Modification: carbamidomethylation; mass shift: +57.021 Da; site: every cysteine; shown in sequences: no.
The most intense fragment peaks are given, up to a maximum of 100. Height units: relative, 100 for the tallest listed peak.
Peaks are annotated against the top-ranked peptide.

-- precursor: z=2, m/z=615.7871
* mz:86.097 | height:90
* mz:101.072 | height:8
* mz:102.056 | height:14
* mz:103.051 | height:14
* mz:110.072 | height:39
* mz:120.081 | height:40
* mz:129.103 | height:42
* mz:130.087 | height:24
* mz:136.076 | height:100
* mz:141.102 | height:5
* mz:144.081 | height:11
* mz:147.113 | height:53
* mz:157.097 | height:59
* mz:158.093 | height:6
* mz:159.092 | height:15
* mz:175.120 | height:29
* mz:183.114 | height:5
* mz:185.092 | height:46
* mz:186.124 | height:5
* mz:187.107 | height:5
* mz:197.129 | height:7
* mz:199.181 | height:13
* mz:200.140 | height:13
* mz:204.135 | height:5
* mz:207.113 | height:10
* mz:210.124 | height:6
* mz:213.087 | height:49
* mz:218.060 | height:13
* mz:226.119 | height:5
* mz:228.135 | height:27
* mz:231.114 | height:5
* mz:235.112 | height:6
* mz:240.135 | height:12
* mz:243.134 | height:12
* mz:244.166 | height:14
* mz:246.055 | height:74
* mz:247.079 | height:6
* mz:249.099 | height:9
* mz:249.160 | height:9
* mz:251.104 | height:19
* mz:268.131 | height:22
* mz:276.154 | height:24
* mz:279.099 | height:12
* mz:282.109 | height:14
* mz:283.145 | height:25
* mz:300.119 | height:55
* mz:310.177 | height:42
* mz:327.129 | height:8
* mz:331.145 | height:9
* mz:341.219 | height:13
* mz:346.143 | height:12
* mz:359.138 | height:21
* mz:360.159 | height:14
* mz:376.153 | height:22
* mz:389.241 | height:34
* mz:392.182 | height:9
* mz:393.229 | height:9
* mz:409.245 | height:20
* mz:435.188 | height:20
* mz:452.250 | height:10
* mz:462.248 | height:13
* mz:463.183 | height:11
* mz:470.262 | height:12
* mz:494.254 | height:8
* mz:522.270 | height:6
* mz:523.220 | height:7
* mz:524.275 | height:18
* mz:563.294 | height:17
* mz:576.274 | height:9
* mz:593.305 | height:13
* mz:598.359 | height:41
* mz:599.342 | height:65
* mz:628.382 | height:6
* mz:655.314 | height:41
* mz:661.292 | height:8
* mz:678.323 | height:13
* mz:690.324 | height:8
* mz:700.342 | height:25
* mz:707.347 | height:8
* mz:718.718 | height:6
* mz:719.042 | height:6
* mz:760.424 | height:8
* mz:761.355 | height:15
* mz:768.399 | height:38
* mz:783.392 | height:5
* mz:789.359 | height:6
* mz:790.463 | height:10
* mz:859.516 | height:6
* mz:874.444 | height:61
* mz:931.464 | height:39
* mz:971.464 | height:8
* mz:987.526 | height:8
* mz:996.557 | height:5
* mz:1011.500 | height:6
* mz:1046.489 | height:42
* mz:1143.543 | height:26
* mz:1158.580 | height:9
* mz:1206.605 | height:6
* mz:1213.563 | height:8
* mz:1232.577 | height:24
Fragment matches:
86.10 immonium L/I
129.10 y1-H2O
130.09 y1-NH3
136.08 immonium Y
147.11 y1
157.10 a2
185.09 b2
282.11 b3-H2O
300.12 b3
310.18 y2
346.14 MDV internal
360.16 IMD internal
376.15 PDY internal
392.18 DYI internal
409.25 y3
435.19 a4
463.18 b4
523.22 DYIM internal
524.28 y4
576.27 b5
655.31 y5
768.40 y6
931.46 y7
1046.49 y8
1143.54 y9
Putative IDs:
- SPDYIMDVYK [confident, 99%]
Modified residues: none
Calculated monoisotopic mass: 1229.5638 Da
Error: -3.4 ppm
Explained intensity: 43%
Backbone bonds with an ion: 9 of 9
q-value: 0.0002
Species: Sordaria macrospora

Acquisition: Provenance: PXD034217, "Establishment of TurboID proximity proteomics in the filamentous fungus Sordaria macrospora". The biological source of the sample is Sordaria macrospora. Experimental condition: material: mycelium; medium: Sordaria Westergaard's medium with 50 nM biotin and 40 mg/L arginine; time: 4 days growth; treatment: biotin boost 10 µM, 30 min; extract: biotin affinity purification (Strep-Tactin). Enzyme: trypsin. The spectra were recorded on Q Exactive HF. Processing: isotope clusters collapsed and converted to charge 1; other peaks left as measured.